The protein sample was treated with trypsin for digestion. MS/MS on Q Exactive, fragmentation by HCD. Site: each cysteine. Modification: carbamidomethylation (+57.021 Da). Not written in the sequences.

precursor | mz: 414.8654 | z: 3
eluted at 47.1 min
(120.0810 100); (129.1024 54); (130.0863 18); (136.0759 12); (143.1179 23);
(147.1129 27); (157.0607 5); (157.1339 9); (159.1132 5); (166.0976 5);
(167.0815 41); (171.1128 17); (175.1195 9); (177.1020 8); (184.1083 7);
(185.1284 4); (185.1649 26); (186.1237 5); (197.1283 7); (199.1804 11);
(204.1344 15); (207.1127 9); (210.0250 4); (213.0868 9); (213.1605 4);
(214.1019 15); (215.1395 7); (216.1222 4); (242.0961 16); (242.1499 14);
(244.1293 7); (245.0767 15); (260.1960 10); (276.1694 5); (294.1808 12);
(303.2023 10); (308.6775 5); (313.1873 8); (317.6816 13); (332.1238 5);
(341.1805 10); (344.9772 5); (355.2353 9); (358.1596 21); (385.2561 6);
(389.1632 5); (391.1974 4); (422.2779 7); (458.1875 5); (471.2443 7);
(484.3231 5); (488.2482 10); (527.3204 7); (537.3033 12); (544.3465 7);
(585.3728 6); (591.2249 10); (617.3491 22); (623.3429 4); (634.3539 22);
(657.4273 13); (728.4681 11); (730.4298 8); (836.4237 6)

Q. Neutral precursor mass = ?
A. Subtract 1.00728 from the m/z and multiply the result by 3: 1241.574 Da.

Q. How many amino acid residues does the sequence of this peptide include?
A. Its length is 10 residues.

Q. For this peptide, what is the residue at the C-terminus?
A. Lysine, i.e. K.

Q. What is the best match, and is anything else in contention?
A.
* QMFSDPDKFK [99%]

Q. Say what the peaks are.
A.
120.08,imm F
129.10,y1-H2O
130.09,y1-NH3
147.11,y1
242.10,b2-H2O
276.17,y2-H2O
294.18,y2
308.68,y5-H2O^2
317.68,y5^2
341.18,internal PDK
389.16,b3-H2O
391.20,internal DKF
422.28,y3
488.25,internal PDKF
537.30,y4
591.22,b5-H2O
634.35,y5
836.42,y7

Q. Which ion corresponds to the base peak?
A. m/z 120.0810 is labelled imm F, which refers to the immonium ion of phenylalanine.